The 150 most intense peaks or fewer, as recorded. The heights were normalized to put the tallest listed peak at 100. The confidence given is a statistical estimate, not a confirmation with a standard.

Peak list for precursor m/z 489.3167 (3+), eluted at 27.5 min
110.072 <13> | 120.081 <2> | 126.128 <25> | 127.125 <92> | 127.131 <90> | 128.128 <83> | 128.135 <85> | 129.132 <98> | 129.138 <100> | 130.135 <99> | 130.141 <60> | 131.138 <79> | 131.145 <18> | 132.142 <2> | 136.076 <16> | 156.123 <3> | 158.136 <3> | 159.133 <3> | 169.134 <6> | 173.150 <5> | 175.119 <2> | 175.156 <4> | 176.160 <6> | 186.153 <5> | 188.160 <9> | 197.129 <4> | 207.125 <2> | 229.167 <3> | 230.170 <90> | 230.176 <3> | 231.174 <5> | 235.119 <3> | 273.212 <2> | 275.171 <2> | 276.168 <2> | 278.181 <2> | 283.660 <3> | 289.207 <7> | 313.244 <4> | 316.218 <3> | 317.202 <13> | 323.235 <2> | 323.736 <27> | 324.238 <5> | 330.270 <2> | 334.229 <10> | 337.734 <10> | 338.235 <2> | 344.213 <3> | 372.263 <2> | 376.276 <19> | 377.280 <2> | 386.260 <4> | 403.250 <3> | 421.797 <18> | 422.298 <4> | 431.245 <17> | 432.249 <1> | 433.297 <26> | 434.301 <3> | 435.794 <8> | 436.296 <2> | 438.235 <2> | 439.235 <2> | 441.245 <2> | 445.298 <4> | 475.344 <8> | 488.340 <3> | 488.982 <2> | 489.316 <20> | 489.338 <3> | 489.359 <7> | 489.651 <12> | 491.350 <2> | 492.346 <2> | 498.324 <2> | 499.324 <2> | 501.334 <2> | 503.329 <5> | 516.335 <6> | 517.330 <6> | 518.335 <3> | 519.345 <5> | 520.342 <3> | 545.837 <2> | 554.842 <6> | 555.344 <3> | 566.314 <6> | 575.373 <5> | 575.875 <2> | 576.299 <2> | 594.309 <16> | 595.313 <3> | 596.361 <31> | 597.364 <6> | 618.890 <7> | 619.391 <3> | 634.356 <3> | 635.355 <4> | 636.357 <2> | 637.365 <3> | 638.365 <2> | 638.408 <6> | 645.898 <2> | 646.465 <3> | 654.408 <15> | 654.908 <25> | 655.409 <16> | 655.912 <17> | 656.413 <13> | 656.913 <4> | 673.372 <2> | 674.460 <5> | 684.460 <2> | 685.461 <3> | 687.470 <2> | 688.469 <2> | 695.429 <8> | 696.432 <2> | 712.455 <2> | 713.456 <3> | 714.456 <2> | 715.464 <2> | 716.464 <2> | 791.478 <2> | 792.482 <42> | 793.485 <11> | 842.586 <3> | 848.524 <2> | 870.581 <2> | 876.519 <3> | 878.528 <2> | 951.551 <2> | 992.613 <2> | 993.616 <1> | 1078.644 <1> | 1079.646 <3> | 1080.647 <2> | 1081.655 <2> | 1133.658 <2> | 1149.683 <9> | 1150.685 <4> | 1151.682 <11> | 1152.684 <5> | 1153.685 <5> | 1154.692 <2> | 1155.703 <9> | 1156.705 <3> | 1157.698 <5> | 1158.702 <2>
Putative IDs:
1. [TMT6plex]-SK[TMT6plex]PVYGK[TMT6plex], probability 99%
Molecular formula: C60[13C]12H119N12[15N]3O16
Backbone bonds with an ion: 6 of 6
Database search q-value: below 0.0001
Order not shown by the fragments: none
Peak labels: y1 376.276; y2 433.297; y3 596.361; y4 695.429; y5 792.482; y6^2+ 575.373; b1 317.202; b2 674.460; b2^2+ 337.734; b3^2+ 386.260; b4 870.581; b4^2+ 435.794; b5^2+ 517.330; b6^2+ 545.837; a1 289.207; a2 646.465; a4 842.586; parent^3+ 489.316; Imm-Y 136.076; whole tag 230.170; tag reporter 126.128; tag reporter 127.125; tag reporter 127.131; tag reporter 128.128; tag reporter 128.135; tag reporter 129.132; tag reporter 129.138; tag reporter 130.135; tag reporter 130.141; tag reporter 131.138; tag reporter 131.145; tag reporter M+1 132.142; whole tag M+1 231.174; b2^2+ M+1 338.235; y1 M+1 377.280; y2 M+1 434.301; b4^2+ M+1 436.296; parent^3+ M+1 489.651; y6^2+ M+1 575.875; y3 M+1 597.364; y4 M+1 696.432; y5 M+1 793.485

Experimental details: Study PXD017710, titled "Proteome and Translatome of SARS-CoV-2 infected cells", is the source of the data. The sample material stems from Homo sapiens. Sample conditions: run type: fraction series; material: cells; fraction: 7. The sample was digested using trypsin. Precursors were fragmented using HCD; instrument: Q Exactive HF.